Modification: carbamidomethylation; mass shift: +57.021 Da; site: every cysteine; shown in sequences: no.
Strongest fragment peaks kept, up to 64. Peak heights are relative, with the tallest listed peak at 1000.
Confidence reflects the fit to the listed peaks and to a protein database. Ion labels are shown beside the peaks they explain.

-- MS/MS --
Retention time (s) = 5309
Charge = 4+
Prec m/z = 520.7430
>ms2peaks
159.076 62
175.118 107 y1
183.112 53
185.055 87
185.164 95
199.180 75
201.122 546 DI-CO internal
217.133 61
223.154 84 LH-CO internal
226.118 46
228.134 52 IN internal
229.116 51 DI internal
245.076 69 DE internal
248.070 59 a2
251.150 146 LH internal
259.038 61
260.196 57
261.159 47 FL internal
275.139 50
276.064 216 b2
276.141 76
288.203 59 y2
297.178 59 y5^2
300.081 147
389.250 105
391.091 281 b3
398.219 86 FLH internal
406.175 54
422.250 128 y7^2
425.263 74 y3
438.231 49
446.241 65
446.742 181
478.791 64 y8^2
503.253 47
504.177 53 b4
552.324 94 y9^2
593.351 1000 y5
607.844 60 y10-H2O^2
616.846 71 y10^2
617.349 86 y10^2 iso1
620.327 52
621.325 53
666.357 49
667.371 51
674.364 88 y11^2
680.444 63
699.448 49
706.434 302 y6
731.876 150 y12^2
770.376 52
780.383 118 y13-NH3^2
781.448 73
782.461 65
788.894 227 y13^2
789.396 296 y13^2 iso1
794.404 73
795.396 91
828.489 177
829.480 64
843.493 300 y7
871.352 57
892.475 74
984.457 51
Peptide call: DCDINDDEFLHLPAHLR
Estimated confidence: 99%
Mods: only the fixed ones | Molecular formula: C89H134N26O30S | Precursor mass error: -2.4 ppm | Source protein: Mitochondrial import inner membrane translocase subunit Tim29 (TIMM29, Q9BSF4) | Protein positions: 181-197 | Measured neutral mass: 2078.943 Da | Order not shown by the fragments: D1-C2, P13-A14

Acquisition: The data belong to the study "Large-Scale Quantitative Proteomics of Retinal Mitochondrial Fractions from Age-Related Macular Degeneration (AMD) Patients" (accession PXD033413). Organism(s): Homo sapiens. Proteolysis was carried out with trypsin. Instrument: Orbitrap Fusion Lumos.